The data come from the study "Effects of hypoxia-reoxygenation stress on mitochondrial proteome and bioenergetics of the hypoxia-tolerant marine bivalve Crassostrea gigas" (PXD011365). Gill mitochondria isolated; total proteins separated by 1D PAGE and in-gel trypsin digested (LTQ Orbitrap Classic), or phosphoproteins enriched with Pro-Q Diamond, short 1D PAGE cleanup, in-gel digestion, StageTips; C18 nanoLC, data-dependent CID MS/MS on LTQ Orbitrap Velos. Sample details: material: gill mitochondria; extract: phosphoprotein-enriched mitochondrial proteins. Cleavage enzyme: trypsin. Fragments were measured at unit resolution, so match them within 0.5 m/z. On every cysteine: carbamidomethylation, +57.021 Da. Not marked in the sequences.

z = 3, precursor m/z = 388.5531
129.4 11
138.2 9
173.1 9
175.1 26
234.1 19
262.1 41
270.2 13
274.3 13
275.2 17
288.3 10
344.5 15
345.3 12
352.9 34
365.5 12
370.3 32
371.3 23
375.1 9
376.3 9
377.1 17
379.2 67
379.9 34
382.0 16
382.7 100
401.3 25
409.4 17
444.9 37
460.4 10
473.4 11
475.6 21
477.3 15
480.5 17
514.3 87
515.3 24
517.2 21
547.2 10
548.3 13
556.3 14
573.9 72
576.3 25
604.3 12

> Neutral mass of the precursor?
By the relation M = (m/z − 1.00728) × 3, M is 1162.637 Da.

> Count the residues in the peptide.
Its length is 10 residues.

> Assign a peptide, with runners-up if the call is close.
#1 QFAINISDKK [fairly confident]

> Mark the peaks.
prec-H2O^3 382.7
y8^2 444.9
y6^2 352.9
y7^2 409.4
y2 275.2
y4 477.3